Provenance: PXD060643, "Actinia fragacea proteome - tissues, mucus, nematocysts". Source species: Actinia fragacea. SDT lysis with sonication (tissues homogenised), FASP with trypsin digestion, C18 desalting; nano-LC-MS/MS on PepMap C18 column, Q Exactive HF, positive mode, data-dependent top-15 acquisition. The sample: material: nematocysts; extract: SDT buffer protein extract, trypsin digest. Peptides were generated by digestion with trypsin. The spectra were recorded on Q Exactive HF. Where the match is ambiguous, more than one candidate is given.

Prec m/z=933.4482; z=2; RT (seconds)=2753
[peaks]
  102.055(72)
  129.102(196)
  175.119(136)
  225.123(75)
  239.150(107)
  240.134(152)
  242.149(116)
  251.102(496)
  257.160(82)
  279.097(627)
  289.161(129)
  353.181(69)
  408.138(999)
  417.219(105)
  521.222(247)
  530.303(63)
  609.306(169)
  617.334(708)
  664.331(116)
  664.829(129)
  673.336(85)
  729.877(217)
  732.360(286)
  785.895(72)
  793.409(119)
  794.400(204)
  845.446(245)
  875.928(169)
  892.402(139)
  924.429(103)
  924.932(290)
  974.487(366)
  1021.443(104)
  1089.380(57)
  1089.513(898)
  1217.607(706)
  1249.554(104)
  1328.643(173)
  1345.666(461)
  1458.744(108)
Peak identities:
- y1, 175.119
- y2, 289.161
- y3, 417.219
- y4, 530.303
- y5, 617.334
- y6, 732.360
- y7, 845.446
- y8, 974.487
- y9, 1089.513
- y10, 1217.607
- y10++, 609.306
- y11, 1345.666
- y11++, 673.336
- y12, 1458.744
- y12++, 729.877
- y13++, 794.400
- y14++, 875.928
- b2, 279.097
- b3, 408.138
- b4, 521.222
- b7, 892.402
- b8, 1021.443
- b10, 1249.554
- y11-NH3, 1328.643
- y11-H2O++, 664.331
- y11-NH3++, 664.829
- a2, 251.102
- precursor-NH3++, 924.932
- internal LQ, 242.149
- internal QK, 257.160
- immonium E, 102.055
Assignment: DYELQKDELDSLQNR
Confidence: 99%
Molecular formula: C78H124N22O31
Calculated mass: 1864.8803 Da
Share of listed intensity explained: 90%
Bonds covered: 14 of 14
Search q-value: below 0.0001
Protein match: GRIP and coiled-coil domain-containing protein 2-like (LOC116301995, A0A6P8IJG5)